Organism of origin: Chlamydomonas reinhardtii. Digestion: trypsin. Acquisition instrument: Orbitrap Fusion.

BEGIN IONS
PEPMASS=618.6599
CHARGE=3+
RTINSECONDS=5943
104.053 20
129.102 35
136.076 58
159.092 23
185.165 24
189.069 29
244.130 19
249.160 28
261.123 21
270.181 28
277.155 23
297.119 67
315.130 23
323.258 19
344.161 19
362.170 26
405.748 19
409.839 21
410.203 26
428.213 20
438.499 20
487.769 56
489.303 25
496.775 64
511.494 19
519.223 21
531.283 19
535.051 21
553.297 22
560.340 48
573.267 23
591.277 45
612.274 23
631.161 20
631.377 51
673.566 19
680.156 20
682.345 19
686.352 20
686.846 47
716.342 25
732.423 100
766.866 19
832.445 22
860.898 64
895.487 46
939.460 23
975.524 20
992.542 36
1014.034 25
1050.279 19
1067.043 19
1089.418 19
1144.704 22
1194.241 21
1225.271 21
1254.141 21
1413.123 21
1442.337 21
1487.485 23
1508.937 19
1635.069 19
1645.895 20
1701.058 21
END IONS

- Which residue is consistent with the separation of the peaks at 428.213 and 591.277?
  A residue mass of 163.063, that of tyrosine (Y), matches the observed gap of 163.064.

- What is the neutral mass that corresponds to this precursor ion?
  It is 1852.958 Da, since (m/z − 1.00728) × 3 gives that value.

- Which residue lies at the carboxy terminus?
  It is lysine (K).

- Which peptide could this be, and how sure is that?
  EGQIYLASPYTAAASALK (confidence 0.99)

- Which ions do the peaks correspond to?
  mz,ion
489.303,y5
560.340,y6
631.377,y7
732.423,y8
895.487,y9
992.542,y10
496.775,y10++
315.130,b3
428.213,b4
591.277,b5
129.102,y1-H2O
487.769,y10-H2O++
531.283,y11-H2O++
297.119,b3-H2O
410.203,b4-H2O
573.267,b5-H2O
686.352,b6-H2O
244.130,TAA internal
249.160,IY-CO internal
261.123,PY internal
277.155,IY internal
344.161,PYT-H2O internal
362.170,PYT internal
136.076,imm Y

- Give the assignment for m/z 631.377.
  Ion: y7. m/z: 631.377. Corresponds to the last 7 residues (AAASALK), charge 1+.

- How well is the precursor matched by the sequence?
  Error +0.4 ppm vs. calculated m/z 618.6596.

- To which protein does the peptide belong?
  Aconitase/3-isopropylmalate dehydratase large subunit alpha/beta/alpha domain-containing protein (CHLRE_01g004500v5, A8JG03), residues 460 to 477.